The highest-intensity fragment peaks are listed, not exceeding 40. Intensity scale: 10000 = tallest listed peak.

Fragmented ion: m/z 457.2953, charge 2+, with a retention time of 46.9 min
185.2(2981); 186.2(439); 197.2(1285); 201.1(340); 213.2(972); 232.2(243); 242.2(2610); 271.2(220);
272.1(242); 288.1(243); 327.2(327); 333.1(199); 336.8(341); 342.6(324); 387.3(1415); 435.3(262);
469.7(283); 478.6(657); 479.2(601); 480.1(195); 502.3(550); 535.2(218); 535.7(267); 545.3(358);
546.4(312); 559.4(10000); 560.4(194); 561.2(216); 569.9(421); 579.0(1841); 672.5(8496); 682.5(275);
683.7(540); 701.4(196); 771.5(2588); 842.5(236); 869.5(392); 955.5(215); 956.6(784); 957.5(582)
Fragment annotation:
288.1: y2
559.4: y5
672.5: y6
336.8: y6++
842.5: y8
185.2: b2
242.2: b3
560.4: y5 M+1
Peptide: ALGLLASLR
How sure: fairly confident
Alternatives: none
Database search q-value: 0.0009; From protein: FERM and PDZ domain-containing protein 1 (Frmpd1, A2AKB4); Species: Mus musculus; Neutral mass: 912.576 Da; Stretches of unproven order: L5-S7, L8-R9

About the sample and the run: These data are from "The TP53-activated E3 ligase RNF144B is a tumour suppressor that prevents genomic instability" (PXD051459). The sample derives from Mus musculus. The study asks which proteins the TP53 target E3 ubiquitin ligase RNF144B controls during suppression of transformation. Oncogene-expressing (E1A and HRas G12V) mouse embryonic fibroblasts carrying a control shRNA against Renilla luciferase or an shRNA against Rnf144b were compared by label-free steady-state proteomics in three biological replicates each. Sample conditions: material: oncogene-expressing (E1A, HRas G12V) mouse embryonic fibroblasts; genotype: Rnf144b knockdown (shRNA); medium: DMEM with 10% FBS. The proteins were cleaved with trypsin. Spectra were recorded on Orbitrap Eclipse using HCD fragmentation. The fragment scans are low resolution (about ±0.5 m/z).